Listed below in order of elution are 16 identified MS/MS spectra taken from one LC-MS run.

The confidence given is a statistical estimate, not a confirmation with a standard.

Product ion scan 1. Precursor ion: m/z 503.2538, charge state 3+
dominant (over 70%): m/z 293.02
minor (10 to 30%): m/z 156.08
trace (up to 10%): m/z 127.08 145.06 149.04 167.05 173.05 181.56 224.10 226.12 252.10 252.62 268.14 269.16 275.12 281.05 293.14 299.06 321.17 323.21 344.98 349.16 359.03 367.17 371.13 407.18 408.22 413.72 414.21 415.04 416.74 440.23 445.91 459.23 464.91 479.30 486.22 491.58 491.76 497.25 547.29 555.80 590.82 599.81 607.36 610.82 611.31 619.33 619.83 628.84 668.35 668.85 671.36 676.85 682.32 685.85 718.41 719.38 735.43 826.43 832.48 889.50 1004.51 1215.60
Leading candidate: DGPQQRPPKPGGHH - confident, 99%
Taxon: Homo sapiens
Assignments: 145.06 -> a2, 156.08 -> y1, 173.05 -> b2, 252.10 -> b3-H2O, 252.62 -> y5^2, 275.12 -> y2-H2O, 293.14 -> y2, 323.21 -> int. PPK, 349.16 -> int. PGGH, 407.18 -> y4, 413.72 -> y8^2, 445.91 -> y12^3, 464.91 -> y13^3, 479.30 -> int. RPPK, 491.76 -> y9^2, 497.25 -> precursor-H2O^3, 547.29 -> y10-NH3^2, 555.80 -> y10^2, 599.81 -> b12-NH3^2, 611.31 -> y11-NH3^2, 619.83 -> y11^2, 668.35 -> y12^2, 668.85 -> y12^2 13C, 676.85 -> b13^2, 682.32 -> b6, 826.43 -> y8, 1004.51 -> b9

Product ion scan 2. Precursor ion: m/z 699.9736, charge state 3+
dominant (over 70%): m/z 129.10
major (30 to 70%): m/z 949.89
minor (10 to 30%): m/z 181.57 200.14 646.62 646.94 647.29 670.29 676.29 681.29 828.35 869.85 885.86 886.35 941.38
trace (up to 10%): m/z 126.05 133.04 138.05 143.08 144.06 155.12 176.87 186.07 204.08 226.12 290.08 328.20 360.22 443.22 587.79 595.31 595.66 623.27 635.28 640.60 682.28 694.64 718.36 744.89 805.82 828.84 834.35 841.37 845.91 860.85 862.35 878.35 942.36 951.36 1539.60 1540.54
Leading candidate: AKQDSC[Carbamidomethyl]RSQLC[Carbamidomethyl]EC[Carbamidomethyl]DKAAA - probable, 90%
Taxon: Homo sapiens
Assignments: 133.04 -> Imm-C(cam), 143.08 -> y2-H2O, 200.14 -> b2, 328.20 -> b3, 360.22 -> y4, 443.22 -> b4, 587.79 -> b10^2, 635.28 -> y6, 676.29 -> y17^3, 828.35 -> y14^2, 860.85 -> b14-H2O^2, 869.85 -> b14^2, 885.86 -> y15^2, 886.35 -> y15^2 13C, 941.38 -> y16-NH3^2, 949.89 -> y16^2

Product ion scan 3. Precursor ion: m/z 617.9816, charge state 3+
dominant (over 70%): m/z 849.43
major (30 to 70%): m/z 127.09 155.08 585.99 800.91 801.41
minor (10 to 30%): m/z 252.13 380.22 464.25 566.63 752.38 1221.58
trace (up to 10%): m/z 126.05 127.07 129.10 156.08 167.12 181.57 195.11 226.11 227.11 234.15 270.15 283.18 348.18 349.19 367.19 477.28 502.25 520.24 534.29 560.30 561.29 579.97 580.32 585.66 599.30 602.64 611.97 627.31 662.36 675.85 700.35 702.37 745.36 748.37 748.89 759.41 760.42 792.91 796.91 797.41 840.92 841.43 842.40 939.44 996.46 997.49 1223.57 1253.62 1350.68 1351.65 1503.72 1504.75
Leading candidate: GPPPPGKPQGPPPQGDNKS - confident, 99%
Taxon: Homo sapiens
Assignments: 127.09 -> a2, 155.08 -> b2, 234.15 -> y2, 252.13 -> b3, 283.18 -> int. PGK, 348.18 -> y3, 349.19 -> b4, 477.28 -> int. PPPGK, 520.24 -> y5, 566.63 -> y17^3, 745.36 -> y7, 752.38 -> y15^2, 800.91 -> y16^2, 801.41 -> y16^2 13C, 840.92 -> y17-NH3^2, 842.40 -> y8, 849.43 -> y17^2, 939.44 -> y9, 996.46 -> y10, 1221.58 -> y12, 1504.75 -> b16

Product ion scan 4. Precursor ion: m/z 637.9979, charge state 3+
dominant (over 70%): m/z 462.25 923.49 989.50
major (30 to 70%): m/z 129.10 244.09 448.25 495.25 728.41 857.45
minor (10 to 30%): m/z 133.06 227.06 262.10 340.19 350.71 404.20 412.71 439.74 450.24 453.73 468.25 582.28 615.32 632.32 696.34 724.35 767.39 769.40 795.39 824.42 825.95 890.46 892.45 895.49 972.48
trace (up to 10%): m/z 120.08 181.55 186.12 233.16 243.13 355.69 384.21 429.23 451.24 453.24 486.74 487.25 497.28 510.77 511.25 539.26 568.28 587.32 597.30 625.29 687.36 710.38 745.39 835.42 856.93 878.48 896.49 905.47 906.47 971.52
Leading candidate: KAGKGMHGGVPGGKQFIEN - confident, 99%
Taxon: Homo sapiens
Assignments: 120.08 -> b3-H2O^2, 243.13 -> int. IE, 244.09 -> y2-H2O, 262.10 -> y2, 340.19 -> int. PGGK, 355.69 -> b7^2, 384.21 -> b8^2, 404.20 -> b9-NH3^2, 412.71 -> b9^2, 453.24 -> b10-H2O^2, 453.73 -> b10-NH3^2, 462.25 -> b10^2, 468.25 -> int. PGGKQ, 486.74 -> y9-NH3^2, 495.25 -> y9^2, 510.77 -> b11^2, 615.32 -> int. PGGKQF, 632.32 -> precursor-NH3^3, 687.36 -> b15-NH3^2, 710.38 -> b7, 767.39 -> b8, 769.40 -> b16^2, 824.42 -> b9, 825.95 -> b17^2, 835.42 -> y7, 856.93 -> y17^2, 890.46 -> b18^2, 892.45 -> y8, 895.49 -> a10, 905.47 -> b10-H2O, 906.47 -> b10-NH3, 923.49 -> b10, 972.48 -> y9-NH3, 989.50 -> y9

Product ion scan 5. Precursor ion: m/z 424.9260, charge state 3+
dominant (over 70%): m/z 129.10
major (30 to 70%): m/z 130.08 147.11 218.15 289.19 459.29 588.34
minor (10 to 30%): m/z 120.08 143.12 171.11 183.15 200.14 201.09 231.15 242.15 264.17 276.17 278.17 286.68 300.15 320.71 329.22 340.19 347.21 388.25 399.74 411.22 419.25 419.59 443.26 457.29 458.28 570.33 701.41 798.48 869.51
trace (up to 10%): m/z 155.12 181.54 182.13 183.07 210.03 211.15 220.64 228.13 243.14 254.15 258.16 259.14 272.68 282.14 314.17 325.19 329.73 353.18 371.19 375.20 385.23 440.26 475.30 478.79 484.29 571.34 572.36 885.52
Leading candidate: KFKAPLEAVAAK - confident, 99%
Taxon: Homo sapiens
Assignments: 120.08 -> Imm-F, 129.10 -> y1-H2O, 130.08 -> y1-NH3, 143.12 -> int. AV-CO, 147.11 -> y1, 171.11 -> int. AV, 183.07 -> int. EA-H2O, 200.14 -> y2-H2O, 201.09 -> int. EA, 218.15 -> y2, 242.15 -> int. AVA, 258.16 -> b2-H2O, 259.14 -> b2-NH3, 276.17 -> b2, 278.17 -> b5-NH3^2, 282.14 -> int. EAV-H2O, 286.68 -> b5^2, 289.19 -> y3, 300.15 -> int. EAV, 314.17 -> int. LEA, 340.19 -> int. PLE, 347.21 -> int. FKA, 371.19 -> int. EAVA, 388.25 -> y4, 399.74 -> y8^2, 411.22 -> int. APLE, 419.25 -> precursor-NH3^3, 419.59 -> precursor-NH3^3 13C, 443.26 -> b8^2, 457.29 -> b4-H2O, 458.28 -> b4-NH3, 459.29 -> y5, 475.30 -> b4, 484.29 -> b9-NH3^2, 570.33 -> y6-H2O, 572.36 -> b5, 588.34 -> y6, 701.41 -> y7, 798.48 -> y8, 869.51 -> y9, 885.52 -> b8

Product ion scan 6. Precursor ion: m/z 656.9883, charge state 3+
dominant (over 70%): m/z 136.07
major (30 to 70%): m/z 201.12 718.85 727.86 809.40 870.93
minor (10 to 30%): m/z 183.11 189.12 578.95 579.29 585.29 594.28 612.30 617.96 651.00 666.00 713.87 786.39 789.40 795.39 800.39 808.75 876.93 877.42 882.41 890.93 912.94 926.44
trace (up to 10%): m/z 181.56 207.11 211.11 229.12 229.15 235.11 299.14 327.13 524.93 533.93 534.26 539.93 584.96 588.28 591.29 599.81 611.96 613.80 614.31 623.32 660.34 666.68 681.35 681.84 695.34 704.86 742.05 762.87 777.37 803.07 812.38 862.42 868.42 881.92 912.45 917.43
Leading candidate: EVYGTERQPRTHYYAV - probable, 90%
Taxon: Homo sapiens
Assignments: 136.07 -> Imm-Y, 189.12 -> y2, 201.12 -> a2, 207.11 -> int. YA-CO, 211.11 -> b2-H2O, 229.12 -> b2, 235.11 -> int. YA, 299.14 -> int. YY-CO, 327.13 -> int. YY, 599.81 -> b10-H2O^2, 651.00 -> precursor-H2O^3, 718.85 -> b12-H2O^2, 727.86 -> b12^2, 789.40 -> y13^2, 800.39 -> b13-H2O^2, 809.40 -> b13^2, 862.42 -> y14-NH3^2, 870.93 -> y14^2, 881.92 -> b14-H2O^2, 882.41 -> b14-NH3^2, 890.93 -> b14^2, 917.43 -> b15-H2O^2, 926.44 -> b15^2

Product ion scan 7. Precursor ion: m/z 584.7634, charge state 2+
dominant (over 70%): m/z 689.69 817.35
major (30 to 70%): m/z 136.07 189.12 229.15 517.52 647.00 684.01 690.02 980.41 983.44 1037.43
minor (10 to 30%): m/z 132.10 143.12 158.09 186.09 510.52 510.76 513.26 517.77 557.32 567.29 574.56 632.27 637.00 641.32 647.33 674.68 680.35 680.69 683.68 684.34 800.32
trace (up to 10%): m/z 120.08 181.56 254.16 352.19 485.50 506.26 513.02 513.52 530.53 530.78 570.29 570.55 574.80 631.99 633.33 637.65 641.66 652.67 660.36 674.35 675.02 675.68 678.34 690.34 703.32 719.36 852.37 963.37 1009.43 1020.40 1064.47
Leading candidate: NAGDRSTDYGI - probable, 90%
Taxon: Homo sapiens
Assignments: 132.10 -> y1, 136.07 -> Imm-Y, 158.09 -> a2, 186.09 -> b2, 189.12 -> y2, 352.19 -> y3, 800.32 -> b8-NH3, 817.35 -> b8, 963.37 -> b9-NH3, 980.41 -> b9, 983.44 -> y9, 1009.43 -> a10, 1020.40 -> b10-NH3, 1037.43 -> b10

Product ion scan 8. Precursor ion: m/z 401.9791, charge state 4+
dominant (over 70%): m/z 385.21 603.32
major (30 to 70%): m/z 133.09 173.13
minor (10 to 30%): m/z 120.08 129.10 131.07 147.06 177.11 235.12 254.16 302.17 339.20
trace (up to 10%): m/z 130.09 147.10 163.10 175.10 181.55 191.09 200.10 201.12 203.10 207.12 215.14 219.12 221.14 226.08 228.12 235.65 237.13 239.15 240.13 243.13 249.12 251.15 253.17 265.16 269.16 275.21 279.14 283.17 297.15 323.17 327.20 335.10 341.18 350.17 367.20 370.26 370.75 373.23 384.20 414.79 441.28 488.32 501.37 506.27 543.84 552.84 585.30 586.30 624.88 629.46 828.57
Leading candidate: IENGSEFAQKLLKK - probable, 90%
Taxon: Homo sapiens
Assignments: 120.08 -> Imm-F, 129.10 -> y1-H2O, 130.09 -> y1-NH3, 215.14 -> a2, 243.13 -> b2, 275.21 -> y2, 370.75 -> y6-NH3^2, 414.79 -> y7^2, 488.32 -> y8^2, 501.37 -> y4, 543.84 -> y9-H2O^2, 552.84 -> y9^2, 624.88 -> y11^2, 629.46 -> y5, 828.57 -> y7

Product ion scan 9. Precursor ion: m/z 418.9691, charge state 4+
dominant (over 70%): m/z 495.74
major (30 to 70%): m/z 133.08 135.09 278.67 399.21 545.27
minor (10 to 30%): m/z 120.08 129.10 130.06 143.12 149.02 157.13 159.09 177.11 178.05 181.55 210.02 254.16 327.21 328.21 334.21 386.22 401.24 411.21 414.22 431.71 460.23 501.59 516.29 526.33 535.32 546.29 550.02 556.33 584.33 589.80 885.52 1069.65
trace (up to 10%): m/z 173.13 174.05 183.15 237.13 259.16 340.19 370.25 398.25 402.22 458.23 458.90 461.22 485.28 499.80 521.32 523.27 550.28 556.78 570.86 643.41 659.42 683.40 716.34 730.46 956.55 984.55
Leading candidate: GIRAWVAWRNRC[Carbamidomethyl]Q - confident, 99%
Taxon: Homo sapiens
Assignments: 143.12 -> a2, 159.09 -> Imm-W, 327.21 -> b3, 398.25 -> b4, 414.22 -> int. RAW, 495.74 -> y7^2, 501.59 -> y11^3, 545.27 -> y8^2, 556.33 -> a5, 584.33 -> b5, 683.40 -> b6

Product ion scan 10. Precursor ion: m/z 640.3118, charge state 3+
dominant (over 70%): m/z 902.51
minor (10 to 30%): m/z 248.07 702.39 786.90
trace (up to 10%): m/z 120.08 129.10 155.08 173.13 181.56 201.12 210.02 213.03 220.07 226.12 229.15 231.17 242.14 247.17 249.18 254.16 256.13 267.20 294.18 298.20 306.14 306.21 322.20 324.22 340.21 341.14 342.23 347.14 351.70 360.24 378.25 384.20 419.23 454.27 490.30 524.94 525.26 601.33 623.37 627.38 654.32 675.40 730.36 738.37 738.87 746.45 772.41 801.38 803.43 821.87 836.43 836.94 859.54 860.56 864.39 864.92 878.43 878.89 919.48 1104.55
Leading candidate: SC[Carbamidomethyl]VPGADKGQFPNLC[Carbamidomethyl]RL - probable, 90%
Taxon: Homo sapiens
Assignments: 120.08 -> Imm-F, 220.07 -> a2, 226.12 -> int. PGA, 248.07 -> b2, 341.14 -> int. PGAD, 347.14 -> b3, 524.94 -> y14^3, 738.37 -> y13^2, 738.87 -> y13^2 13C, 772.41 -> y6, 786.90 -> y14^2, 836.43 -> y15^2, 919.48 -> y7, 1104.55 -> y9

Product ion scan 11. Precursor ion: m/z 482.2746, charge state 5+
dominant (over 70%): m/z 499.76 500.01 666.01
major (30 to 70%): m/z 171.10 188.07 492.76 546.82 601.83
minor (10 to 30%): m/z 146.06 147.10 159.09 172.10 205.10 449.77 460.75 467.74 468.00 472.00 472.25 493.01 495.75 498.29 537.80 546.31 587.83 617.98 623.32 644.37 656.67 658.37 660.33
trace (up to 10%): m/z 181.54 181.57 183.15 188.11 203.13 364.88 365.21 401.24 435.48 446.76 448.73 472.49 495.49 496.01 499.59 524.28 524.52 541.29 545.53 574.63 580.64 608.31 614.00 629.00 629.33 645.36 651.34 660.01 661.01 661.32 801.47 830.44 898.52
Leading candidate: FSRRPYLPGQLPPPPLYRPR - probable, 90%
Taxon: Homo sapiens
Assignments: 364.88 -> y9^3, 401.24 -> y6^2, 449.77 -> y7^2, 498.29 -> y8^2, 537.80 -> b9^2, 546.82 -> y9^2, 601.83 -> b10^2, 658.37 -> b11^2, 801.47 -> y6, 898.52 -> y7

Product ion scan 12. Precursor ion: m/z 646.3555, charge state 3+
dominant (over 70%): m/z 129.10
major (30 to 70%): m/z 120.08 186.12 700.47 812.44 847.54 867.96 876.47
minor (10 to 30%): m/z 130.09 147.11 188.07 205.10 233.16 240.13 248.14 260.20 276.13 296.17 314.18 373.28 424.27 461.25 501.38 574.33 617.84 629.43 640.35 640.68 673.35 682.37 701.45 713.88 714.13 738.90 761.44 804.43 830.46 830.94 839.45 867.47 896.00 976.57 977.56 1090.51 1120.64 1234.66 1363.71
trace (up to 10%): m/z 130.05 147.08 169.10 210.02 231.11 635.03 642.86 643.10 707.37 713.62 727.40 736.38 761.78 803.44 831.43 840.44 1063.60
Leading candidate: GKQFIENGSEFAQKLLK - confident, 99%
Taxon: Homo sapiens
Assignments: 120.08 -> Imm-F, 129.10 -> y1-H2O, 130.09 -> y1-NH3, 147.11 -> y1, 169.10 -> b2-NH3, 186.12 -> b2, 248.14 -> int. QF-CO, 260.20 -> y2, 276.13 -> int. QF, 296.17 -> b3-H2O, 314.18 -> b3, 373.28 -> y3, 424.27 -> y7^2, 461.25 -> b4, 501.38 -> y4, 574.33 -> b5, 617.84 -> y11^2, 629.43 -> y5, 640.35 -> precursor-H2O^3, 640.68 -> precursor-NH3^3, 673.35 -> y12-H2O^2, 682.37 -> y12^2, 700.47 -> y6, 738.90 -> y13^2, 803.44 -> y14-H2O^2, 812.44 -> y14^2, 839.45 -> b15^2, 847.54 -> y7, 867.47 -> y15-H2O^2, 867.96 -> y15-NH3^2, 876.47 -> y15^2, 976.57 -> y8, 1063.60 -> y9, 1090.51 -> b10, 1120.64 -> y10, 1234.66 -> y11, 1363.71 -> y12

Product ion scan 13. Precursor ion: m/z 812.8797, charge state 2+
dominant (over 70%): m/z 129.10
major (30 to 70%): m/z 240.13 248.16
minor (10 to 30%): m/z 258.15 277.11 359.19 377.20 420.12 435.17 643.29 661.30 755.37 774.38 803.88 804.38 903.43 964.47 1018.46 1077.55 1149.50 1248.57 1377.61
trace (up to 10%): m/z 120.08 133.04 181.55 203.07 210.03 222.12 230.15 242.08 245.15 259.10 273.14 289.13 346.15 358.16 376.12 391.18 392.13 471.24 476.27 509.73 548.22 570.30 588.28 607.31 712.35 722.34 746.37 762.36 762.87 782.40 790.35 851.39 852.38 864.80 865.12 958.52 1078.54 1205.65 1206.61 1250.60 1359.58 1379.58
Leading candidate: DSGC[Carbamidomethyl]KLLEDMVEKT - confident, 99%
Taxon: Homo sapiens
Assignments: 133.04 -> Imm-C(cam), 203.07 -> b2, 230.15 -> y2-H2O, 240.13 -> int. EK-H2O, 242.08 -> b3-H2O, 248.16 -> y2, 258.15 -> int. EK, 358.16 -> int. LED, 359.19 -> y3-H2O, 376.12 -> int. EDM, 377.20 -> y3, 392.13 -> a4, 420.12 -> b4, 476.27 -> y4, 509.73 -> b9^2, 548.22 -> b5, 607.31 -> y5, 643.29 -> b6-H2O, 661.30 -> b6, 722.34 -> y6, 746.37 -> y13-H2O^2, 755.37 -> y13^2, 774.38 -> b7, 803.88 -> precursor-H2O^2, 804.38 -> precursor-NH3^2, 851.39 -> y7, 903.43 -> b8, 964.47 -> y8, 1018.46 -> b9, 1077.55 -> y9, 1149.50 -> b10, 1205.65 -> y10, 1248.57 -> b11, 1359.58 -> b12-H2O, 1377.61 -> b12

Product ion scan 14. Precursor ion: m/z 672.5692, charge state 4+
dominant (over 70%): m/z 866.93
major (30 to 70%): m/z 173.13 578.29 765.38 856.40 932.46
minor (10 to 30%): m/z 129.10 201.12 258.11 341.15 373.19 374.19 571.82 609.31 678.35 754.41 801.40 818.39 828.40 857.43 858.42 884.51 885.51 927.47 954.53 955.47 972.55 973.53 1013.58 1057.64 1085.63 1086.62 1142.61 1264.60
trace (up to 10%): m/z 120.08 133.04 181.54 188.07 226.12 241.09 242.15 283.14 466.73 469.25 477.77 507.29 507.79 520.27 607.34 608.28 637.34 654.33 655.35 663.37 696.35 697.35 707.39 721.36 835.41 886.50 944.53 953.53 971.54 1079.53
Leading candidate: RFFSASC[Carbamidomethyl]VPGADKGQFPNLC[Carbamidomethyl]RLC[Carbamidomethyl] - probable, 90%
Taxon: Homo sapiens
Assignments: 120.08 -> Imm-F, 133.04 -> Imm-C(cam), 226.12 -> b3^2, 341.15 -> int. PGAD, 466.73 -> y7^2, 520.27 -> b4-H2O, 578.29 -> y15^3, 609.31 -> b5, 678.35 -> b6-H2O, 696.35 -> b6, 721.36 -> y5, 754.41 -> int. PNLC[Carbamidomethyl]RL, 818.39 -> y14^2, 828.40 -> a7, 835.41 -> y6, 856.40 -> b7, 858.42 -> y15-NH3^2, 866.93 -> y15^2, 932.46 -> y7, 955.47 -> b8, 1079.53 -> y8, 1264.60 -> y10

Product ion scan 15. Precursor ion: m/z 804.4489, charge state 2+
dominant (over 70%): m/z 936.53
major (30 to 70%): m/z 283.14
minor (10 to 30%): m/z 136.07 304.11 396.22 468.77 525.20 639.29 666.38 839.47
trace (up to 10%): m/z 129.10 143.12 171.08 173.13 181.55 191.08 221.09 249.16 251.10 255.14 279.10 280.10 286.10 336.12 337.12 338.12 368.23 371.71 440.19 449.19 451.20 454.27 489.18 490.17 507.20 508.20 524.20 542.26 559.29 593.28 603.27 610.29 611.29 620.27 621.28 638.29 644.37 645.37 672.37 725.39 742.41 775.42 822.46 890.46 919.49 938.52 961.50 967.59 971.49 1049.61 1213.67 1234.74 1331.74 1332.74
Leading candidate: YLPGQLPPPPLYRP - probable, 90%
Taxon: Homo sapiens
Assignments: 136.07 -> Imm-Y, 249.16 -> a2, 255.14 -> y2-NH3, 283.14 -> int. PGQ, 396.22 -> int. LPGQ, 468.77 -> y8^2, 542.26 -> b5-NH3, 559.29 -> b5, 644.37 -> a6, 645.37 -> y5, 666.38 -> y12^2, 672.37 -> b6, 725.39 -> y6-NH3, 742.41 -> y6, 822.46 -> y7-NH3, 839.47 -> y7, 919.49 -> y8-NH3, 936.53 -> y8, 1049.61 -> y9, 1331.74 -> y12, 1332.74 -> y12 13C

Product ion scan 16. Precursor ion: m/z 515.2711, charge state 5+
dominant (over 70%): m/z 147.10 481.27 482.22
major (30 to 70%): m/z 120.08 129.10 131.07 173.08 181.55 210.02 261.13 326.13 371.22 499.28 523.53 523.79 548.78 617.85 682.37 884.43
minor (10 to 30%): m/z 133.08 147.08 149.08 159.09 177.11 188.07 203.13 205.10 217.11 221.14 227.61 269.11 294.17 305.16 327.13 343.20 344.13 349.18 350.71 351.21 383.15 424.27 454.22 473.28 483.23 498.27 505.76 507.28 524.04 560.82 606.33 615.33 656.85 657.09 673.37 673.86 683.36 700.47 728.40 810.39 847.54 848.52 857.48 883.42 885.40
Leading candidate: MHGGVPGGKQFIENGSEFAQKLLK - probable, 90%
Taxon: Homo sapiens
Assignments: 120.08 -> Imm-F, 129.10 -> y1-H2O, 269.11 -> b2, 326.13 -> b3, 383.15 -> b4, 424.27 -> y7^2, 482.22 -> b5, 523.79 -> y9-NH3^2, 548.78 -> b11^2, 560.82 -> y10^2, 617.85 -> y11^2, 673.37 -> y12-H2O^2, 673.86 -> y12-NH3^2, 682.37 -> y12^2, 700.47 -> y6, 847.54 -> y7

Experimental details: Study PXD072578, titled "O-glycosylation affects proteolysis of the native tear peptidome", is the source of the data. The sample was sourced from Homo sapiens. Tear proteins reduced (DTT) and alkylated (IAA), passed through 10 kDa filter; filtrate peptides desalted on Strata-X SPE; nanoLC on Ultimate3000 with Orbitrap Eclipse, HCD-product-dependent ETD/EThcD; Byonic search. The peptides were not produced by a protease digestion step. Instrument: Orbitrap Eclipse; fragmentation: HCD.